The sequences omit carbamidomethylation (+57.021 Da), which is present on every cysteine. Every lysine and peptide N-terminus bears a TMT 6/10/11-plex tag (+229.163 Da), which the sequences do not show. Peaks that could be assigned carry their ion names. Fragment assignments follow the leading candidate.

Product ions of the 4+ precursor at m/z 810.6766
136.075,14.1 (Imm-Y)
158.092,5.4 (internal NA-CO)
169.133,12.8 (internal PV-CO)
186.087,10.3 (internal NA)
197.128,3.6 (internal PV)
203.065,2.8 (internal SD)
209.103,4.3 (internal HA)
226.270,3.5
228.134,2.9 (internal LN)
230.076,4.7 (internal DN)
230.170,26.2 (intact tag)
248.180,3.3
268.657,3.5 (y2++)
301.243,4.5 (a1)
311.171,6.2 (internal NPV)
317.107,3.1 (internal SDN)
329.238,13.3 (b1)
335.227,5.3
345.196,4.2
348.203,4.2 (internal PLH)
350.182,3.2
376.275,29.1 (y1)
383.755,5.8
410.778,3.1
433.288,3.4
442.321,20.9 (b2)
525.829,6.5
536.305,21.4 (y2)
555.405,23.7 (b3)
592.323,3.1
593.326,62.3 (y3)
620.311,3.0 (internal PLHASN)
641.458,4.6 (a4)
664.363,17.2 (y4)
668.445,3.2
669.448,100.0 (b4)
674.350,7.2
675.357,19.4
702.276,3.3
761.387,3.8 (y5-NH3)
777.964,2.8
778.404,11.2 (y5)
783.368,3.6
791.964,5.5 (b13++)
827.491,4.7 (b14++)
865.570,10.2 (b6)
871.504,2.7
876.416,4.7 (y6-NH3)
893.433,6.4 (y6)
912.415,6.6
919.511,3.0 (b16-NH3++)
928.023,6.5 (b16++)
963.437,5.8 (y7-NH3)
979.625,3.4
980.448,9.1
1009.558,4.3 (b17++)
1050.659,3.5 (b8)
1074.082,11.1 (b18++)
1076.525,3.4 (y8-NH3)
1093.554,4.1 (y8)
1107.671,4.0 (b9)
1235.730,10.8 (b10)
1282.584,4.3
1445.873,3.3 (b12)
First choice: VILNPVNAGQPLHASNYELSDNAGCK
Confidence: almost certain
Calculated monoisotopic mass: 3238.6810 Da | Mass error: -1.2 ppm | Share of listed intensity explained: 83% | Species: Homo sapiens | Neutral mass: 3238.677 Da

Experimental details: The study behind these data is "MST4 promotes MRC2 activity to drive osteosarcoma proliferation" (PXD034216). Source species: Homo sapiens. The study examines how the kinase MST4 drives osteosarcoma cell proliferation. SaOS-2 osteosarcoma cells overexpressing MST4 were compared with empty-vector control cells (three dish replicates each) by TMT-labelled quantitative proteomics, with follow-up PRM validation and siRNA knockdown of candidate proteins. The sample: strain: SaOS-2; material: osteosarcoma cells; tmt mix: MST4 overexpression and empty vector control, three replicates each. Digestion enzyme: trypsin. Tandem mass spectra were obtained on Orbitrap Fusion by means of HCD fragmentation.